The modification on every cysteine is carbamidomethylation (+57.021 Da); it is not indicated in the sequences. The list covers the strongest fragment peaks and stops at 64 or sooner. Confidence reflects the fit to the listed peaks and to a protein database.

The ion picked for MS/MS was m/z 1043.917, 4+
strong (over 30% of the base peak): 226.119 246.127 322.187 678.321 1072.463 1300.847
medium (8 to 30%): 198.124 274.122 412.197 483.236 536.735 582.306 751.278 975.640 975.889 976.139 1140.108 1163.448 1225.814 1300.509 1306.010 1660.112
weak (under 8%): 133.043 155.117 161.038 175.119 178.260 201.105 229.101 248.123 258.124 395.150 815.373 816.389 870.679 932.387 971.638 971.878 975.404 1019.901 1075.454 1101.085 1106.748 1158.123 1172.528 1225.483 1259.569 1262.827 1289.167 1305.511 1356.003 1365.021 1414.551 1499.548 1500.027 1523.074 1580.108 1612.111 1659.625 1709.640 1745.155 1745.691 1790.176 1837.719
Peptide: CIPQWAVCNGFDDCRDN(+0.98)SDEQGCESVPCHPSGDFR
P(correct): 35%
Alternative assignments: CIPQWAVCNGFDDCRDNSDEQGCESVPCHPSGDFR at M+1 20%; CIPQWAVCN(+0.98)GFDDCRDNSDEQGCESVPCHPSGDFR 20%; CIPQWAVCNGFDDCRDNSDEQ(+0.98)GCESVPCHPSGDFR 10%
Protein's organism: Mus musculus | Measured neutral mass: 4171.639 Da
Peaks accounted for, assuming the first: 133.043 = a1; 175.119 = y1; 198.124 = internal PQ-CO; 226.119 = internal PQ; 246.127 = a2; 258.124 = internal WA; 274.122 = b2; 322.187 = y2; 395.150 = internal PCH; 412.197 = internal PQW; 483.236 = internal PQWA; 536.735 = y9^2; 582.306 = internal PQWAV; 678.321 = y6; 815.373 = y7; 870.679 = y22^3; 975.404 = y8; 975.640 = y33^4; 975.889 = y33^4 M+1; 976.139 = y33^4 M+2; 1072.463 = y9; 1106.748 = y28^3; 1163.448 = y30^3; 1225.483 = y21^2; 1300.509 = y33^3; 1300.847 = y33^3 M+1; 1305.511 = y22^2; 1306.010 = y22^2 M+1; 1659.625 = y28^2; 1660.112 = y28^2 M+1; 1837.719 = y31^2

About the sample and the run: This one is from Mus musculus. Experimental condition: material: kidney; time: adult; extract: 80S ribosome (monosome) proteins. The digest was prepared with trypsin. Fragmentation was carried out by HCD, with Orbitrap Fusion Lumos as the instrument.